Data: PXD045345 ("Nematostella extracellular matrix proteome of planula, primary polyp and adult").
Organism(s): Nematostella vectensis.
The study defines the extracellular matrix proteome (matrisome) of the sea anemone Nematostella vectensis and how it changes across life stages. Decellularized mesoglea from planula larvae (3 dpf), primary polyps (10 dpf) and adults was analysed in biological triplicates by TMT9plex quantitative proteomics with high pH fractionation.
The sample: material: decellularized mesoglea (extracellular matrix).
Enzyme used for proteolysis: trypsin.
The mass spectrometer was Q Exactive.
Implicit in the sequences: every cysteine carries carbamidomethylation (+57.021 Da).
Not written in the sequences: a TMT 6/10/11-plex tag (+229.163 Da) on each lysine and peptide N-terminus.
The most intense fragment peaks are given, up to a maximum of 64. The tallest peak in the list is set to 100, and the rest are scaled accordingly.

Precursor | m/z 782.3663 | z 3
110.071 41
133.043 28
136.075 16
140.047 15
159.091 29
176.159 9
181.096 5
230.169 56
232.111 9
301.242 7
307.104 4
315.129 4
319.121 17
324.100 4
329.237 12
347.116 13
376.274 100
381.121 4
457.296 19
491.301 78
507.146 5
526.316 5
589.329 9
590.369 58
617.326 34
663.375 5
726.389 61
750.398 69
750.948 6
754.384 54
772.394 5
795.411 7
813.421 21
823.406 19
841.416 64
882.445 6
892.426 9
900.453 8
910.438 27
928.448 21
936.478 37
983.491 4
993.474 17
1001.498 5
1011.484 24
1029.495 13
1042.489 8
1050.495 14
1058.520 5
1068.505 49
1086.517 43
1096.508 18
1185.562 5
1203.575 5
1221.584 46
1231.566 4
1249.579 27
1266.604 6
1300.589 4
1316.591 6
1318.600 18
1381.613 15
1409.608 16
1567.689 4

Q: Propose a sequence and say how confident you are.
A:
1. VQCHSSTGYCWCVDK (secure, 99%)

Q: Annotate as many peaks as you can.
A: 376.274 [y1]; 491.301 [y2]; 750.398 [y4]; 841.416 [b5]; 726.389 [a4]; 590.369 [y3]; 230.169 [cleaved tag]; 754.384 [b4]; 1068.505 [b8-H2O]; 1221.584 [a9]; 1086.517 [b8]; 110.071 [imm(H)]; 936.478 [y5]; 617.326 [b3]; 159.091 [imm(W)]; 133.043 [imm(C(cam))]; 1249.579 [b9]; 910.438 [b6-H2O]; 1011.484 [b7-H2O]; 813.421 [a5]; 928.448 [b6]; 823.406 [b5-H2O]; 457.296 [b2]; 1096.508 [y6]; 319.121 [internal CW-CO]; 1409.608 [b10]; 136.075 [imm(Y)]; 1381.613 [a10]; 347.116 [internal CW]; 1029.495 [b7]; 329.237 [b1]; 589.329 [a3]; 900.453 [a6]; 301.242 [a1]; 1316.591 [y8]; 1058.520 [a8]; 1001.498 [a7]; 507.146 [internal CWC]; 324.100 [internal YC]; 1231.566 [b9-H2O]; 381.121 [internal GYC]

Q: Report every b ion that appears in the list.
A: b1, b2, b3, b4, b5, b6, b7, b8, b9 and b10.

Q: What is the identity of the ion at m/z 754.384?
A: The peak at m/z 754.384 is b4: the first 4 residues (VQCH), charge 1+.

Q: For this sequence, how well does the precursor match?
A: Expected m/z 782.3674; deviation -1.4 ppm.

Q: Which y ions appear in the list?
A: y1, y2, y3, y4, y5, y6 and y8.